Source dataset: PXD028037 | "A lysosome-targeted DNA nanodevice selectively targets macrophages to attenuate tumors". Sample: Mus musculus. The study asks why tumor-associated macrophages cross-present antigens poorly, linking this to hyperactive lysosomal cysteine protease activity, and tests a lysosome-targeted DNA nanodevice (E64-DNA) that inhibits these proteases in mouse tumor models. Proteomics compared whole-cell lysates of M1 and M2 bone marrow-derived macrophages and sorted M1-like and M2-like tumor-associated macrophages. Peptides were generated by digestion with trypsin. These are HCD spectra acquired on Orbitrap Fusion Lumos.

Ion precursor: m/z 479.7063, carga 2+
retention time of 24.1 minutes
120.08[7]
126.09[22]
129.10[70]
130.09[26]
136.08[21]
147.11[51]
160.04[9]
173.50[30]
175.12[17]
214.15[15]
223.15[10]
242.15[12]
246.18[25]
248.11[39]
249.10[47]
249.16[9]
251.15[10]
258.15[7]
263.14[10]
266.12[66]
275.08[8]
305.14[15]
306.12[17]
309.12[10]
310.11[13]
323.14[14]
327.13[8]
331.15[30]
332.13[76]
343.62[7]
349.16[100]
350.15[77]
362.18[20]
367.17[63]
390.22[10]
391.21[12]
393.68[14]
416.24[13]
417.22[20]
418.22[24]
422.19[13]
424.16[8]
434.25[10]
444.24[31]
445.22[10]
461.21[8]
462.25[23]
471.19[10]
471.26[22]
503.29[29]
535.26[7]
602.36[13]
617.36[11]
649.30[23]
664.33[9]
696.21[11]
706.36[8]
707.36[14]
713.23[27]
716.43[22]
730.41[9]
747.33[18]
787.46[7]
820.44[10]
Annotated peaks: none made
Match: no confident match